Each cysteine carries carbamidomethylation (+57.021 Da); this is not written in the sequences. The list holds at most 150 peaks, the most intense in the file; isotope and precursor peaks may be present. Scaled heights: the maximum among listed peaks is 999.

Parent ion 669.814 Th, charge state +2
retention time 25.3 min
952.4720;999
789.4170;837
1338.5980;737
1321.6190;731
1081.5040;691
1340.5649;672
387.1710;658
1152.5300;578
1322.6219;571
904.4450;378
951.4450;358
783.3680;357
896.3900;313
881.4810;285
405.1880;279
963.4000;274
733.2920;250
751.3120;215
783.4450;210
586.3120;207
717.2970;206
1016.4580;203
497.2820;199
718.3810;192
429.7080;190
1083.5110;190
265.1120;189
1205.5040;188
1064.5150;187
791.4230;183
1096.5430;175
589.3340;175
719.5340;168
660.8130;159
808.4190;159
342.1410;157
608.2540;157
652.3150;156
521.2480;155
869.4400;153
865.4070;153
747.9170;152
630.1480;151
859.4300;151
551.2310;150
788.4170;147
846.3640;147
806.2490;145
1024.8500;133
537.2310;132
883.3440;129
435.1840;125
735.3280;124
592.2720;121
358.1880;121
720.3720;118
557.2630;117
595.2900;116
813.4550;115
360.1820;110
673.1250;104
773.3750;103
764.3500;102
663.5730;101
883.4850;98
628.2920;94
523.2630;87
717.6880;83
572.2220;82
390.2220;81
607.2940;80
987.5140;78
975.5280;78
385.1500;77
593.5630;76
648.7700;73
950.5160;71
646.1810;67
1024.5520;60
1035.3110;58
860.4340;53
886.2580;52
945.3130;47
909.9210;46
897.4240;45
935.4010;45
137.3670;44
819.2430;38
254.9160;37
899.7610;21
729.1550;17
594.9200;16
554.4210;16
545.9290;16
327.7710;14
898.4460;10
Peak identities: 589.3340 -> y5, 718.3810 -> y6 +E, 789.4170 -> y7 +A, 952.4720 -> y8 +Y, 1081.5040 -> y9 +E, 387.1710 -> b3 +WAE, 1064.5150 -> y9-17, 660.8130 -> p-18^2
Proposed sequence: WAEYAEIETAR [probable, 95%]
Molecular formula: C60H87N15O20 | Calculated mass: 1337.6252 Da | Intensity explained: 22% | Bonds covered: 5 of 10 | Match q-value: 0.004 | Protein's organism: Periconia digitata | Precursor neutral mass: 1337.613 Da | Order taken from the database: W1-A2, I7-R11

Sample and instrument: Source organism: Periconia digitata. The sample: strain: Y3 (CNCM I-4278); material: mycelium. The proteins underwent trypsin digestion. MS used: timsTOF Pro.